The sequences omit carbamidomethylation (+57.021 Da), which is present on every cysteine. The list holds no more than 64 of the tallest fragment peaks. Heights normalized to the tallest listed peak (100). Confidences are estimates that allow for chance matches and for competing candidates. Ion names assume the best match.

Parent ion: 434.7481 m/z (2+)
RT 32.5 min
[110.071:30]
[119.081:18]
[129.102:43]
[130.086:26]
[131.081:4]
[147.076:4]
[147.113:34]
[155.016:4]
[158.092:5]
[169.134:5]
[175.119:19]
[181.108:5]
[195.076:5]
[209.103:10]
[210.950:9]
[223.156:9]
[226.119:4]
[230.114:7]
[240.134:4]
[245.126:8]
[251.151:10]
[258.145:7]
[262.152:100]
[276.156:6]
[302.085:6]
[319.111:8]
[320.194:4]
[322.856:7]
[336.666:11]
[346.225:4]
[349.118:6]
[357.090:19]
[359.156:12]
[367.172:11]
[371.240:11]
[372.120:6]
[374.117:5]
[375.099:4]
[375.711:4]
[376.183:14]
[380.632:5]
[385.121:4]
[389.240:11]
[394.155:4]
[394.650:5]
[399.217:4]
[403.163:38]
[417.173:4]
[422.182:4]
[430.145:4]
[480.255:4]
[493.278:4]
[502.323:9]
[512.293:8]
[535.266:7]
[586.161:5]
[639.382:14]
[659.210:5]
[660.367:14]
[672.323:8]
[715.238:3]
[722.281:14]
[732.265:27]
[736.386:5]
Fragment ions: y1 +K at 147.113 | y2 +E at 276.156 | y3 +L at 389.240 | y4 +I at 502.323 | y5 +H at 639.382 | y5^2 at 320.194 | b2 +TQ at 230.114 | b3 +H at 367.172 | b4 +I at 480.255 | y1-H2O at 129.102 | y1-NH3 at 130.086 | y2-H2O at 258.145 | y6-NH3^2 at 375.711 | internal HILE at 493.278 | imm H at 110.071
Rank 1: TQHILEK
Chance of being right: 99%
Modified residues: none
Elemental formula: C38H65N11O12
Calculated monoisotopic mass: 867.4814 Da
Mass error: +0.3 ppm
Backbone bonds with an ion: 5 of 6
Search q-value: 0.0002
Protein match: Formate acetyltransferase (pflB, A0A857DI84)
Position in protein: 46-52
Taxon: Dehalobacter restrictus
Order not shown by the fragments: T1-Q2

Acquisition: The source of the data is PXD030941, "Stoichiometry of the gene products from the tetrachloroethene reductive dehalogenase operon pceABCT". The sample was obtained from Dehalobacter restrictus. The sample was digested using trypsin. Mass spectrometer: Orbitrap Exploris 480. Fragmentation method: HCD.